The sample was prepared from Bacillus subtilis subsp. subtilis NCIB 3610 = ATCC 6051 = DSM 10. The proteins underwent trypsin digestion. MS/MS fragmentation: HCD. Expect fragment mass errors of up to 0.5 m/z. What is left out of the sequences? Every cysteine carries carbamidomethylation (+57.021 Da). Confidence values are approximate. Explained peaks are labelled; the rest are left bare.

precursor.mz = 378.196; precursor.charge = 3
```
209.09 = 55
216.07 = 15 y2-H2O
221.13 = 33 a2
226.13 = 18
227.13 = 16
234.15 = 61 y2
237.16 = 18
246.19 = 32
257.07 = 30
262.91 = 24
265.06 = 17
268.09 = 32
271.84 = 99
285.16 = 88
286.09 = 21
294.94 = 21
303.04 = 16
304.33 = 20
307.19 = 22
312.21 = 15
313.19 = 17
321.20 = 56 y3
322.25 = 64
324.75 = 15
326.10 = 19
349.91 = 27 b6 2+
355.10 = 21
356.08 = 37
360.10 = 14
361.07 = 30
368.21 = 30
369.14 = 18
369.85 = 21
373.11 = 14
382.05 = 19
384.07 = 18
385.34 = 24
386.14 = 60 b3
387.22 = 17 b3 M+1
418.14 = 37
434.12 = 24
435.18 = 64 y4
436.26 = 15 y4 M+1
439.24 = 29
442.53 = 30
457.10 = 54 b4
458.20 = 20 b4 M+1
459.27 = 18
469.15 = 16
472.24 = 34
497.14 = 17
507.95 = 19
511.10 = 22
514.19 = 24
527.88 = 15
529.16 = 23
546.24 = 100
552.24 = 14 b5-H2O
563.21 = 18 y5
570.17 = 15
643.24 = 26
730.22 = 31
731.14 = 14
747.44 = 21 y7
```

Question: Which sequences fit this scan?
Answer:
1) TFHALQNSSK	0.99

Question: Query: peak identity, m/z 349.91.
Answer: m/z 349.91 corresponds to b6 2+, i.e. the first 6 residues (TFHALQ), charge 2+.

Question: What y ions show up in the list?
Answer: y2, y3, y4, y5 and y7.

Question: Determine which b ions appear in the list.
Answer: b3, b4 and b6.